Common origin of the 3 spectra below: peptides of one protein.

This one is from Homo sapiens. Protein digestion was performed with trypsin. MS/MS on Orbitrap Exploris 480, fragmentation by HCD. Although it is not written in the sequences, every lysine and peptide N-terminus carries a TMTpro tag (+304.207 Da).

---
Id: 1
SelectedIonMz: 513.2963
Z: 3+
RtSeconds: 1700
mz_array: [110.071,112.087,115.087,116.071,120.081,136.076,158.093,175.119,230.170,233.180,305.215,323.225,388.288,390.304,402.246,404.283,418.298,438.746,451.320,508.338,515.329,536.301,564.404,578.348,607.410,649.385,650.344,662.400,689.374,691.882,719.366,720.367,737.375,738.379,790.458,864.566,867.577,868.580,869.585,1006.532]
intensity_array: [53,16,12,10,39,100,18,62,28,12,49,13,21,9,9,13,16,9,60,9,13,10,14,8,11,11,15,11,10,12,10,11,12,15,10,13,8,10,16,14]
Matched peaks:
112.087 imm. R-17
120.081 imm. F
158.093 y1-17
175.119 y1
305.215 whole tag
402.246 y3
438.746 b5(2+)
515.329 y4
662.400 y5
790.458 y6
1006.532 y8
Sequence: ARSEQFINLR
Certainty: 99%

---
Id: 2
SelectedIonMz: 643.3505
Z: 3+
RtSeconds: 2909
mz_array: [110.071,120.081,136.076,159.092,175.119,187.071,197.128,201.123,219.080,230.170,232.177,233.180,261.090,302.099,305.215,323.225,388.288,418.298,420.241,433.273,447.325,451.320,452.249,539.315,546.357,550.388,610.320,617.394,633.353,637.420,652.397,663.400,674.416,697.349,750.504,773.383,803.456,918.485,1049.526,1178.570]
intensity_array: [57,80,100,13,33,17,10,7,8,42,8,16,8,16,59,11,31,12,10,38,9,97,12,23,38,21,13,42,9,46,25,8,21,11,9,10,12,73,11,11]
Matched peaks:
302.099 internal GED
305.215 whole tag
433.273 b1
451.320 y1
546.357 b2
550.388 y2
617.394 b3
637.420 y3
674.416 b4
750.504 y4
803.456 b5
918.485 b6
1049.526 b7
1178.570 b8
Sequence: QLAGEDMEISVK
Certainty: 90%

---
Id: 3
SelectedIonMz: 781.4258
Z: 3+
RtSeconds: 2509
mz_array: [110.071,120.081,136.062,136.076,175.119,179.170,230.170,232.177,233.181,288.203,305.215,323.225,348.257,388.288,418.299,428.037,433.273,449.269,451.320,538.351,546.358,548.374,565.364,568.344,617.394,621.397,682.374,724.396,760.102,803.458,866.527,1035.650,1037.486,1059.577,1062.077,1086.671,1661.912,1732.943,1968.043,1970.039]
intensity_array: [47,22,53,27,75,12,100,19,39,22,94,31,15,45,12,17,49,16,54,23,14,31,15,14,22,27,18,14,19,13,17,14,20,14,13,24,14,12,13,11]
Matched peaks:
175.119 y1
288.203 y2
305.215 whole tag
433.273 b1
546.358 b2
617.394 b3
760.102 precursor-64(3+)
803.458 b5
1035.650 y6
1661.912 y12-64
1732.943 y13-64
Sequence: QLAGEDM[Oxidation]EISVKELR
Certainty: 90%

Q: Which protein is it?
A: Calpain-1 catalytic subunit (CAPN1, P07384).

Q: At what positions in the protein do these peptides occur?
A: ARSEQFINLR (472-481), QLAGEDMEISVK (553-564), QLAGEDMEISVKELR (553-567).

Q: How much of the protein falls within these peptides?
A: 25/714 residues (4%).